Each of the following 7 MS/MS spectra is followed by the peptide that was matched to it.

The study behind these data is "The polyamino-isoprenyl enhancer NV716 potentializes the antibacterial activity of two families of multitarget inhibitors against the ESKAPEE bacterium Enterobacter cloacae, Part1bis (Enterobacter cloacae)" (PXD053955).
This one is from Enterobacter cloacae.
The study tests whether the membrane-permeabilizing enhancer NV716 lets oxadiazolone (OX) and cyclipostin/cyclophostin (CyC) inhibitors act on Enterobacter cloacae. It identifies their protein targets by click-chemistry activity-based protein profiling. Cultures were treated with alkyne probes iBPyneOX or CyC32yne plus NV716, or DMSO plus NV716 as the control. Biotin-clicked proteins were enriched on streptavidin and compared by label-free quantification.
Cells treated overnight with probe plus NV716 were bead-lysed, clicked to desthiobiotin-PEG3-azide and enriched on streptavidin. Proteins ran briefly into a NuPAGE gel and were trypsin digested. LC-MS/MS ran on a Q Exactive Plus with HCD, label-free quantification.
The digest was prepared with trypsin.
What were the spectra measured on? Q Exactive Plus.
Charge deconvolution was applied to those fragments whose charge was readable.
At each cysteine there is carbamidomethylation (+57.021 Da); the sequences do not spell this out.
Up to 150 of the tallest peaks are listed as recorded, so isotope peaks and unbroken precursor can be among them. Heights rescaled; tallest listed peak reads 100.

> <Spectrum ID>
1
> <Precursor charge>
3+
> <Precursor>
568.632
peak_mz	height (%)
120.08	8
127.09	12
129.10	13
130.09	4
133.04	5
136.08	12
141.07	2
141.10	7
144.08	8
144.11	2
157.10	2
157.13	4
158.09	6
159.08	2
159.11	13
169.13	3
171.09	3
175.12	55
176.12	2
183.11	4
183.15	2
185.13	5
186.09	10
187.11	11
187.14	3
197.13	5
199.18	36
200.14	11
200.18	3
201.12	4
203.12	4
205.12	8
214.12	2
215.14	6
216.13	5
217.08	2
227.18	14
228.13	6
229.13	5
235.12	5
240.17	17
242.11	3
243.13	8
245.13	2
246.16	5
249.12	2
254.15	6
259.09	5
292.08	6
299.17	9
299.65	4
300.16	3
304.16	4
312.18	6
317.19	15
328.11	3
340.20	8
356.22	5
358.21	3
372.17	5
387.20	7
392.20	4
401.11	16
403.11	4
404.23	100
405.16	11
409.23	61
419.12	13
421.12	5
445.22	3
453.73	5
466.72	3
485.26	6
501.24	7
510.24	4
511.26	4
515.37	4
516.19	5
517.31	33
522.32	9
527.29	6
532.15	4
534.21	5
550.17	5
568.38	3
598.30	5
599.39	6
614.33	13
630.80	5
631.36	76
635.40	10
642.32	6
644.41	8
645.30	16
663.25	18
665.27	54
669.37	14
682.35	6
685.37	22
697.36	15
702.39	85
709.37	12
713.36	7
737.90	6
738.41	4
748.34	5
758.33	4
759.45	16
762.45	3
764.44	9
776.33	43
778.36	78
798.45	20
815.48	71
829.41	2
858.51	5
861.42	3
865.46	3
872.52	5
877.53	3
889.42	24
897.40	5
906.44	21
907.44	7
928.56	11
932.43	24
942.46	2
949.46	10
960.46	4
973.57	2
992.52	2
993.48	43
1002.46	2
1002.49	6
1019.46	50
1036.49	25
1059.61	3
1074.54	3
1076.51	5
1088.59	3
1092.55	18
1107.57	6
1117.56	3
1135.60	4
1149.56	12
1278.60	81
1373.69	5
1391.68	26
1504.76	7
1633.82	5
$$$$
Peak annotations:
175.12 y_1
246.16 y_2
317.19 y_3
404.23 y_4
517.31 y_5
631.36 y_6
702.39 y_7
815.48 y_8
928.56 y_9
1059.61 y_10
227.18 b_2
356.22 b_3
485.26 b_4
776.33 b_6
889.42 b_7
158.09 y_1-NH3
229.13 y_2-NH3
387.20 y_4-NH3
614.33 y_6-NH3
685.37 y_7-NH3
798.45 y_8-NH3
758.33 b_6-H2O
199.18 a_2
748.34 a_6
861.42 a_7
299.17 internal-LAN
401.11 internal-EEC-H2O
403.11 internal-ECM-H2O
405.16 internal-CMI
419.12 internal-EEC
421.12 internal-ECM
534.21 internal-ECMI
550.17 internal-EECM
133.04 immonium C(cam)
176.12 y_1 iso1
200.18 a_2 iso1
ID: LIEECMILANISAAR
Conf.: secure, 99%
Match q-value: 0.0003

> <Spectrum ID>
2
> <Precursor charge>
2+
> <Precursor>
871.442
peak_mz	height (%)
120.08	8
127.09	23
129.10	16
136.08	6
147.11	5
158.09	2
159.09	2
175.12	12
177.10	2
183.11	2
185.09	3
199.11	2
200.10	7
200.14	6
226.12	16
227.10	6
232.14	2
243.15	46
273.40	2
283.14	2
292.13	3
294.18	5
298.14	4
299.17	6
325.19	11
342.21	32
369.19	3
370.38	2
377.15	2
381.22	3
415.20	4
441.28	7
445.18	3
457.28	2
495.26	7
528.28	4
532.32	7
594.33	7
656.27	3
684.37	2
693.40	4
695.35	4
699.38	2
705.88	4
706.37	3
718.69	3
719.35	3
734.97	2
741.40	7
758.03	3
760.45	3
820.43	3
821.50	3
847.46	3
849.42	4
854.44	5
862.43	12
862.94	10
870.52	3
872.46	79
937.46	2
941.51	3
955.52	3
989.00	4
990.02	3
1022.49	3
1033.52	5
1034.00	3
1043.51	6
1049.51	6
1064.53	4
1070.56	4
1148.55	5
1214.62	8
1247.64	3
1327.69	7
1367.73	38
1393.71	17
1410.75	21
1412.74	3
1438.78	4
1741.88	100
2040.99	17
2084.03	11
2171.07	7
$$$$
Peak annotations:
147.11 y_1
294.18 y_2
381.22 y_3
495.26 y_4
594.33 y_5
693.40 y_6
955.52 y_8
1070.56 y_9
1214.62 y_11
1327.69 y_12
415.20 b_4
528.28 b_5
1049.51 b_10
1148.55 b_11
1247.64 b_12
129.10 y_1-H2O
283.14 b_3-NH3
862.43 prec-H2O^2
1741.88 prec
120.08 immonium F
136.08 immonium Y
ID: KGNDIGSDVYVVNSFK
Conf.: secure, 98%
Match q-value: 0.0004

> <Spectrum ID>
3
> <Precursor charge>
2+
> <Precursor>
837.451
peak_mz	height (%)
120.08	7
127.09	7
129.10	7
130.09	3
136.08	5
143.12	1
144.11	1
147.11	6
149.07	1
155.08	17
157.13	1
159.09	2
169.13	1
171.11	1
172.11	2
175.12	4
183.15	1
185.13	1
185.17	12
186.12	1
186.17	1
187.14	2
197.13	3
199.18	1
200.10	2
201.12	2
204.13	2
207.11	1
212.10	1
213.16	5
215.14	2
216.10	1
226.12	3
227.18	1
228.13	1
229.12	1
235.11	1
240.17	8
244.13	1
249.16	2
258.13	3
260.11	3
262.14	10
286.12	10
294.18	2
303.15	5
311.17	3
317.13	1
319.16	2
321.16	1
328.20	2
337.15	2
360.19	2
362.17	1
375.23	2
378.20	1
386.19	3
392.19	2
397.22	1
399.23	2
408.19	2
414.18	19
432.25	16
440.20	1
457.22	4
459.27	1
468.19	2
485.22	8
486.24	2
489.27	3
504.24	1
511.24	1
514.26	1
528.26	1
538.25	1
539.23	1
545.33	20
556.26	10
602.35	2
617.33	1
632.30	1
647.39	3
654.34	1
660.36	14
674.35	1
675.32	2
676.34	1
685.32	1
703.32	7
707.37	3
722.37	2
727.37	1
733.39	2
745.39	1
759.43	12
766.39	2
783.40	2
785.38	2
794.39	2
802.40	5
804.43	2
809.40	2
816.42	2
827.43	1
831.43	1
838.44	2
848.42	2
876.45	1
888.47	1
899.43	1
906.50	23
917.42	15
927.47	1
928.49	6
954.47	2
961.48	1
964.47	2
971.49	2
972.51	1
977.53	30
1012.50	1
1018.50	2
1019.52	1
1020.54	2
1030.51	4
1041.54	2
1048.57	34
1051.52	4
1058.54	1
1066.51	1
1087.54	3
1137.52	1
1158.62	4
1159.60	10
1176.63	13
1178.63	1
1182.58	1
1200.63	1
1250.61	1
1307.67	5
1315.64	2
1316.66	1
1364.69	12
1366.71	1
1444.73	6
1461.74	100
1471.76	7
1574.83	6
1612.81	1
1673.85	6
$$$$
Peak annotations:
147.11 y_1
262.14 y_2
375.23 y_3
432.25 y_4
545.33 y_5
660.36 y_6
759.43 y_7
906.50 y_8
977.53 y_9
489.27 y_9^2
1048.57 y_10
1176.63 y_11
1307.67 y_12
654.34 y_12^2
1364.69 y_13
1461.74 y_14
1574.83 y_15
213.16 b_2
129.10 y_1-H2O
130.09 y_1-NH3
244.13 y_2-H2O
1158.62 y_11-H2O
1159.60 y_11-NH3
1444.73 y_14-NH3
722.37 y_14-H2O^2
185.17 a_2
127.09 internal-PG-CO
143.12 internal-IG-CO
155.08 internal-PG
171.11 internal-IG
172.11 internal-QA-CO
200.10 internal-QA
201.12 internal-DI-CO
229.12 internal-DI
260.11 internal-MQ
286.12 internal-PGM
317.13 internal-GMQ
362.17 internal-FVD
399.23 internal-DIGL
414.18 internal-PGMQ
485.22 internal-PGMQA
556.26 internal-PGMQAA
120.08 immonium F
186.17 a_2 iso1
ID: VLPGMQAAFVDIGLDK
Conf.: secure, 99%
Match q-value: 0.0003

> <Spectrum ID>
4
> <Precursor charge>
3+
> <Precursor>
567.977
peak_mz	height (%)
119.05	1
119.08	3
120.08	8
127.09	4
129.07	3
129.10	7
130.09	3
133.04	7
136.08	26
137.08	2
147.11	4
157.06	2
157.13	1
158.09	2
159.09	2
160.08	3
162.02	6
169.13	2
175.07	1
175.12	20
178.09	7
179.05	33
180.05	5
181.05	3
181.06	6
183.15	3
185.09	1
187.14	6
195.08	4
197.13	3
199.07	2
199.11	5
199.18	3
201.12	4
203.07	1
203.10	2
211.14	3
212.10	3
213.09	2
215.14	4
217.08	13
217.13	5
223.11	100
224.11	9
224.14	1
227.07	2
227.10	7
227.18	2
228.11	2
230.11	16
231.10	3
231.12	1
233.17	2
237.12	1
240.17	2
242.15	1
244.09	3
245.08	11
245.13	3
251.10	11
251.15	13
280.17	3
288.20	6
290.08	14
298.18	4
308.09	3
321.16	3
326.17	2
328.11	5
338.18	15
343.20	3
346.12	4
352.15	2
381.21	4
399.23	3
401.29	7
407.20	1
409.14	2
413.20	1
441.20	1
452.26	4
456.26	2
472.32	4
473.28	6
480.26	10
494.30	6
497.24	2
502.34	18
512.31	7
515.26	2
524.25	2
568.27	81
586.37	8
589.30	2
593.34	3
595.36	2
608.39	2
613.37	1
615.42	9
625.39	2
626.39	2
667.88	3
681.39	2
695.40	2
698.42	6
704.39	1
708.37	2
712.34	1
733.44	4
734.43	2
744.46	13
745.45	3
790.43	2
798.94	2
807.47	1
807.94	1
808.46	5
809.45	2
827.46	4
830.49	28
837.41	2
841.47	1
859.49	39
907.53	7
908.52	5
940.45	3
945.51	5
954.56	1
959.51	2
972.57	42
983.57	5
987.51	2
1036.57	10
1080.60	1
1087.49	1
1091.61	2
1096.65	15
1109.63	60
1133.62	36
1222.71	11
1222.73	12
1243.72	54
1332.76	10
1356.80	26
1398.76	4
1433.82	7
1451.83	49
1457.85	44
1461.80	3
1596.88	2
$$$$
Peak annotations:
175.12 y_1
288.20 y_2
401.29 y_3
502.34 y_4
615.42 y_5
744.46 y_6
859.49 y_7
972.57 y_8
1109.63 y_9
1222.71 y_10
1451.83 y_12
251.10 b_2
352.15 b_3
158.09 y_1-NH3
954.56 y_8-H2O
1332.76 y_11-H2O
1433.82 y_12-H2O
1596.88 y_13-H2O
798.94 y_13-H2O^2
712.34 b_6-H2O
940.45 b_8-H2O
223.11 a_2
187.14 internal-LT-CO
197.13 internal-LT-H2O
199.18 internal-LL-CO
212.10 internal-TQ-H2O
215.14 internal-LT
217.08 internal-DE-CO
227.07 internal-DE-H2O
227.18 internal-LL
230.11 internal-TQ
242.15 internal-QL
245.08 internal-DE
251.15 internal-LH
343.20 internal-TQL
480.26 internal-TQLH
136.08 immonium Y
137.08 immonium Y iso1
224.11 a_2 iso1
231.12 internal-TQ iso1
ID: SYTQLHLDELTLLR
Conf.: secure, 99%
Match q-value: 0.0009

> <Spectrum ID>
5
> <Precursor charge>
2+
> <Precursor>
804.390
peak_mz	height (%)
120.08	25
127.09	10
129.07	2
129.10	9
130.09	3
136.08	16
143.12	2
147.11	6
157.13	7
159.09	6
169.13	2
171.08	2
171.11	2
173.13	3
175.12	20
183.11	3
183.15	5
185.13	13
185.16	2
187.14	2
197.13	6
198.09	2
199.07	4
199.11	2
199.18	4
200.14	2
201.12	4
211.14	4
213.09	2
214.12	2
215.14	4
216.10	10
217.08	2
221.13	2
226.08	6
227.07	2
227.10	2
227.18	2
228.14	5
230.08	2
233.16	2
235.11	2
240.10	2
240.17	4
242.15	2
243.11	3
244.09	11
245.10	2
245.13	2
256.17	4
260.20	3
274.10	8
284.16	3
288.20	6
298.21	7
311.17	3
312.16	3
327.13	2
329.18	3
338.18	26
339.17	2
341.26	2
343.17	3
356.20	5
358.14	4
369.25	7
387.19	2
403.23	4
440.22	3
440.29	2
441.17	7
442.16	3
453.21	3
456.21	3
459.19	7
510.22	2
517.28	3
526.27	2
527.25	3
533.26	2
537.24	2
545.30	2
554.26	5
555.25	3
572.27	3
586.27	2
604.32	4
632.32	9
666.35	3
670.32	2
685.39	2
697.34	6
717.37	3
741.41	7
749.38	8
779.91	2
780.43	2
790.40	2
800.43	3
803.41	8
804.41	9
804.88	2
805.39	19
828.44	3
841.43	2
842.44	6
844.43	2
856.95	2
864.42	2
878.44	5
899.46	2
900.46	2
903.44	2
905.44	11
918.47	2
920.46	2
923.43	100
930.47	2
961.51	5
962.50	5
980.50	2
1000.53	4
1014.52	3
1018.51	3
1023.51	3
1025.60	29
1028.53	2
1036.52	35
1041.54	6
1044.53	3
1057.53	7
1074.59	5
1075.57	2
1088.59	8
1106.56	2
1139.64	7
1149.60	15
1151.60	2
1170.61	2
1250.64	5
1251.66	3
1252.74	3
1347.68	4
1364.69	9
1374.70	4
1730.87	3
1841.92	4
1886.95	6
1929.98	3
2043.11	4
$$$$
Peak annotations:
175.12 y_1
338.18 y_2
453.21 y_3
697.34 y_5
923.43 y_7
1036.52 y_8
1149.60 y_9
1250.64 y_10
1364.69 y_11
244.09 b_2
358.14 b_3
459.19 b_4
572.27 b_5
905.44 y_7-H2O
1018.51 y_8-H2O
1347.68 y_11-NH3
226.08 b_2-H2O
227.07 b_2-NH3
441.17 b_4-H2O
442.16 b_4-NH3
554.26 b_5-H2O
555.25 b_5-NH3
216.10 a_2
183.15 internal-LP-CO
187.14 internal-TL-CO
197.13 internal-TL-H2O
199.11 internal-PE-CO
199.18 internal-LL-CO
211.14 internal-LP
215.14 internal-TL
227.10 internal-PE
227.18 internal-LL
245.13 internal-ML
311.17 internal-NTL-H2O
329.18 internal-NTL
136.08 immonium Y
245.10 b_2 iso1
ID: NENTLLPEMLDYR
Conf.: secure, 99%
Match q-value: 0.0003

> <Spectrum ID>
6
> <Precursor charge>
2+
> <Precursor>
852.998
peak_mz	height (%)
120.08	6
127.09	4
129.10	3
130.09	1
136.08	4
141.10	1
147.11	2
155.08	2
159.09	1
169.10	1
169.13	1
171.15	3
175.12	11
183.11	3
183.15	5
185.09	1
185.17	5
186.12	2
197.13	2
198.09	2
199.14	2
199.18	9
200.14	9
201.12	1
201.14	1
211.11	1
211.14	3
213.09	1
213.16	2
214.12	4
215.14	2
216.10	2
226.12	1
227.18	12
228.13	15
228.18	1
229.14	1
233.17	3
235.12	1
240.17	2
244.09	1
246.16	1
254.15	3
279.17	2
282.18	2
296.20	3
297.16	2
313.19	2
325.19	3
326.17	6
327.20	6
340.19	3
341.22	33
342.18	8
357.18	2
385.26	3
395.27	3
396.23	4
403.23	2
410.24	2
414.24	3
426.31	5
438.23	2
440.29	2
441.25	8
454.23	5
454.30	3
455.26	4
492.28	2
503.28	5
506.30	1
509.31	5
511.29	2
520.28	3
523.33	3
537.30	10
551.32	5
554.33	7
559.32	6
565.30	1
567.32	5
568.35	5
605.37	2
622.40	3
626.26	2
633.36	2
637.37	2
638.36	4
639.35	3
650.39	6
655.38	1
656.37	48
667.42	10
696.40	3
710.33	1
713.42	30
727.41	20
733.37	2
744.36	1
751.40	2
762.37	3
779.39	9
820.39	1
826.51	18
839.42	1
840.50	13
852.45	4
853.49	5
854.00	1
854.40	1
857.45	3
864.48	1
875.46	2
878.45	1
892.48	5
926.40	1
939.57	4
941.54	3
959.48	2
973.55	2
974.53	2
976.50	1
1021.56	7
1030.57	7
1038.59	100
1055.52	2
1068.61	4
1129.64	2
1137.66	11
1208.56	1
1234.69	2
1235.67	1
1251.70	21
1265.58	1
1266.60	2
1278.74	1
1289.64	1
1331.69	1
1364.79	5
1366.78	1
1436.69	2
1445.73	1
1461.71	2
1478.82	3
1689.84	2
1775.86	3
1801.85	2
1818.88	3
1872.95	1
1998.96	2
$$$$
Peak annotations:
147.11 y_1
503.28 y_4
713.42 y_6
826.51 y_7
941.54 y_8
1038.59 y_9
1137.66 y_10
1251.70 y_11
1364.79 y_12
1478.82 y_13
227.18 b_2
341.22 b_3
454.30 b_4
568.35 b_5
667.42 b_6
129.10 y_1-H2O
130.09 y_1-NH3
696.40 y_6-NH3
1021.56 y_9-NH3
551.32 b_5-NH3
650.39 b_6-NH3
199.18 a_2
426.31 a_4
169.13 internal-VP-CO
183.15 internal-LP-CO
185.09 internal-PD-CO
186.12 internal-NV-CO
197.13 internal-VP
200.14 internal-LN-CO
211.14 internal-LP
213.09 internal-PD
214.12 internal-NV
216.10 internal-NE-CO
228.13 internal-LN
244.09 internal-NE
325.19 internal-PLN
326.17 internal-PDL
327.20 internal-INV
342.18 internal-NIN
357.18 internal-LNE
441.25 internal-NINV
454.23 internal-PLNE
455.26 internal-LNIN
567.32 internal-PLNEI
201.14 internal-LN-CO iso1
229.14 internal-LN iso1
ID: ILNINVPDLPLNEIK
Conf.: secure, 99%
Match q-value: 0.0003

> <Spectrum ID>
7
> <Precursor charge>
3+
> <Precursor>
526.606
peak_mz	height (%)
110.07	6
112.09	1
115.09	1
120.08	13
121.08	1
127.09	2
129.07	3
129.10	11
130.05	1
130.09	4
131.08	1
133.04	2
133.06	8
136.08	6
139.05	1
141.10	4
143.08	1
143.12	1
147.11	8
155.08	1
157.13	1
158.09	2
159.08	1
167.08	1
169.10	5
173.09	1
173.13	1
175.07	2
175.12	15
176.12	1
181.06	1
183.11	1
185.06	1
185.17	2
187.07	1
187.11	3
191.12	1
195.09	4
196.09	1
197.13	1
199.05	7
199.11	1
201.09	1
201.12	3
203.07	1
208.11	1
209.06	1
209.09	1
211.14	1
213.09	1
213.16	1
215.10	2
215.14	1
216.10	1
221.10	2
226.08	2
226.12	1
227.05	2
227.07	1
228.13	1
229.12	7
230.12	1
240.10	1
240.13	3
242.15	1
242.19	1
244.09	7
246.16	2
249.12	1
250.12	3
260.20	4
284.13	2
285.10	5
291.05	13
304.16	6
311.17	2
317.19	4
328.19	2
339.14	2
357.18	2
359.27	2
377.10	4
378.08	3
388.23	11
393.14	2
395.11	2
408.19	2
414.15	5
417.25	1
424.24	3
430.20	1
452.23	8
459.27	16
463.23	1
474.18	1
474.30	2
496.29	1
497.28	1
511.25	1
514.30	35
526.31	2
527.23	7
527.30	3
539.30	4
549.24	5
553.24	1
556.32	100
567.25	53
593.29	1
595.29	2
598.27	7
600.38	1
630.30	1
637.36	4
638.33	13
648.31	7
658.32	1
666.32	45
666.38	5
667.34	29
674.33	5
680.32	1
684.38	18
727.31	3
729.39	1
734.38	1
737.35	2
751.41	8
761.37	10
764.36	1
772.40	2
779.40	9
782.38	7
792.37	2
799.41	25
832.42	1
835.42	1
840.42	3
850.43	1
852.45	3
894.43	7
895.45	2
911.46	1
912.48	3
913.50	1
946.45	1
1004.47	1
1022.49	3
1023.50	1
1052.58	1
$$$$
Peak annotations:
175.12 y_1
246.16 y_2
317.19 y_3
388.23 y_4
459.27 y_5
556.32 y_6
684.38 y_7
799.41 y_8
912.48 y_9
195.09 b_2
339.14 b_4
452.23 b_5
567.25 b_6
284.13 b_6^2
666.32 b_7
779.40 b_8
894.43 b_9
1022.49 b_10
158.09 y_1-NH3
539.30 y_6-NH3
782.38 y_8-NH3
497.28 y_10-H2O^2
549.24 b_6-H2O
648.31 b_7-H2O
1004.47 b_10-H2O
658.32 b_14-NH3^2
638.33 a_7
751.41 a_8
115.09 internal-AA-CO
141.10 internal-PA-CO
143.08 internal-AA
169.10 internal-PA
185.17 internal-VI-CO
187.11 internal-DV-CO
201.12 internal-ID-CO
213.16 internal-VI
215.10 internal-DV
216.10 internal-DQ-CO
226.12 internal-QP
229.12 internal-ID
240.13 internal-PAA
244.09 internal-DQ
311.17 internal-PAAA
328.19 internal-IDV
357.18 internal-IDQ
110.07 immonium H
112.09 immonium R-NH3
176.12 y_1 iso1
196.09 b_2 iso1
230.12 internal-ID iso1
ID: HGSGIDVIDQPAAAAR
Conf.: secure, 99%
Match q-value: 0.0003